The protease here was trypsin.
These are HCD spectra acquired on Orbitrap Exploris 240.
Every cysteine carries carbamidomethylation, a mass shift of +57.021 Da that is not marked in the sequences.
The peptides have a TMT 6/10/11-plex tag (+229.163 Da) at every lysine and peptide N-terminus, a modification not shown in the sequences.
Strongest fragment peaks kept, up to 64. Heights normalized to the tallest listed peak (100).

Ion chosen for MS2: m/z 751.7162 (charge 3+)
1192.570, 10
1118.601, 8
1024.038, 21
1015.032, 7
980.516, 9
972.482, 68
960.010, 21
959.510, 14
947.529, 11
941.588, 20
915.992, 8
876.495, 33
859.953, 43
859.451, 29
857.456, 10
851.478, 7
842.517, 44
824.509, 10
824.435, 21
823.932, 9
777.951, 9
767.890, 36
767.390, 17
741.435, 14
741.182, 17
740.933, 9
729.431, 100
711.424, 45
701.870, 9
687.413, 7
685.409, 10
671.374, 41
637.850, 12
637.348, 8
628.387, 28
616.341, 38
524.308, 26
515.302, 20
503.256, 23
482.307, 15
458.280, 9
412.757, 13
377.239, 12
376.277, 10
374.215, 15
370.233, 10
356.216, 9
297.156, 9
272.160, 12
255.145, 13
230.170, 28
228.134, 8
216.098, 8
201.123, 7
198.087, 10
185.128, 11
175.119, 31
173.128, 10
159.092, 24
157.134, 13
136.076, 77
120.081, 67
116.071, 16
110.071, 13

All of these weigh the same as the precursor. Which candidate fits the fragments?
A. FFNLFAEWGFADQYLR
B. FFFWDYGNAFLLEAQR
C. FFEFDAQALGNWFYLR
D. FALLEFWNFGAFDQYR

The answer is B, FFFWDYGNAFLLEAQR. Matched b and y ions by option: 3 for A, 14 for B, 3 for C and 2 for D.

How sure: very high
Peak labels:
- imm. F, 120.081
- imm. Y, 136.076
- imm. W, 159.092
- y1, 175.119
- tag ion, 230.170
- y6-H2O++, 356.216
- y3, 374.215
- b1, 377.239
- y4, 503.256
- b2, 524.308
- y5, 616.341
- b3, 671.374
- y6-H2O, 711.424
- y6, 729.431
- b4, 857.456
- y7, 876.495
- y8, 947.529
- b5, 972.482
- y10, 1118.601
- b7, 1192.570